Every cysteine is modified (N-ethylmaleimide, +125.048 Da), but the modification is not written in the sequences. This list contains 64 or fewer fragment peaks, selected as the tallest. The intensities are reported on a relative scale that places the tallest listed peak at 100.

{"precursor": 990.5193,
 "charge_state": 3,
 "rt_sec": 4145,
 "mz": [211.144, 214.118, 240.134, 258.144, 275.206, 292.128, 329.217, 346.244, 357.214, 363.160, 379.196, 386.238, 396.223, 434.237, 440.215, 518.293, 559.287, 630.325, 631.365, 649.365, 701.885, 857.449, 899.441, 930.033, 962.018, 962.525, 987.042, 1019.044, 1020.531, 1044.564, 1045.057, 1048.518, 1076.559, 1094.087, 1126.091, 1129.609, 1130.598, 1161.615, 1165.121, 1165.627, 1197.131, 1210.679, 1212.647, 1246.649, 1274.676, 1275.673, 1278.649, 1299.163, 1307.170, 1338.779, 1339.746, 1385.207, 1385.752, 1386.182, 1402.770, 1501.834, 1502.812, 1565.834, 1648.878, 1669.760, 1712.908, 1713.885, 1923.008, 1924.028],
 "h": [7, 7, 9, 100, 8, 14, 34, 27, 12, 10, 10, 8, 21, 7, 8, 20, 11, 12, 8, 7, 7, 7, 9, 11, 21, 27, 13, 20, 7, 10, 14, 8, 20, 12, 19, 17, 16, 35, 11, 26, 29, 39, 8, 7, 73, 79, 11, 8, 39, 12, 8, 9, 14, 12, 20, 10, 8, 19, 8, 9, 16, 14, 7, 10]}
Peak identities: 275.206 y2 +KK, 346.244 y3 +A, 518.293 y5 +GD, 631.365 y6 +L, 962.525 y9 +AM[Oxidation]L, 1274.676 y12 +PNT, 1402.770 y13 +K, 701.885 y13²⁺, 1565.834 y14 +Y, 1712.908 y15 +F, 1923.008 y17 +PI, 962.018 y17²⁺, 1019.044 y18²⁺ +N, 1076.559 y19²⁺ +D, 1126.091 y20²⁺ +V, 1161.615 y21²⁺ +A, 1197.131 y22²⁺ +A, 1278.649 y23²⁺ +Y, 1307.170 y24²⁺ +G, 1385.207 y26²⁺ +GV, 258.144 b3 +SLG, 357.214 b4 +V, 329.217 y3-NH3, 1210.679 y12-CH4SO, 1338.779 y13-CH4SO, 1385.752 y13-NH3, 1501.834 y14-CH4SO, 987.042 y18-CH4SO²⁺, 1044.564 y19-CH4SO²⁺, 1094.087 y20-CH4SO²⁺, 1129.609 y21-CH4SO²⁺, 1165.121 y22-CH4SO²⁺, 240.134 b3-H2O, 396.223 b5-H2O, 559.287 b6-H2O, 630.325 b7-H2O, 1246.649 b24-NH3²⁺, 211.144 internal-PI, 214.118 internal-GVG, 292.128 internal-GYA, 440.215 internal-DNPI, 649.365 internal-PIFYK, 1045.057 y19-CH4SO²⁺+i, 1165.627 y22-CH4SO²⁺+i, 1275.673 y12+i
Rank 1: SLGVGYAAVDNPIFYKPNTAM[Oxidation]LLGDAKK [99%]
Molecular formula: C135H213N33O40S
Precursor error: -0.3 ppm
Species: Rattus norvegicus
Neutral mass: 2968.536 Da

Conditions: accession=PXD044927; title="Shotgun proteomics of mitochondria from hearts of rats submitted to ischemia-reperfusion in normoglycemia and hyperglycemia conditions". Species of origin: Rattus norvegicus. Experimental condition: material: cardiac mitochondria; treatment: ex vivo ischemia-reperfusion; medium: hyperglycemic Krebs-Henseleit buffer. The protease used was trypsin. Spectra were acquired on Q Exactive HF.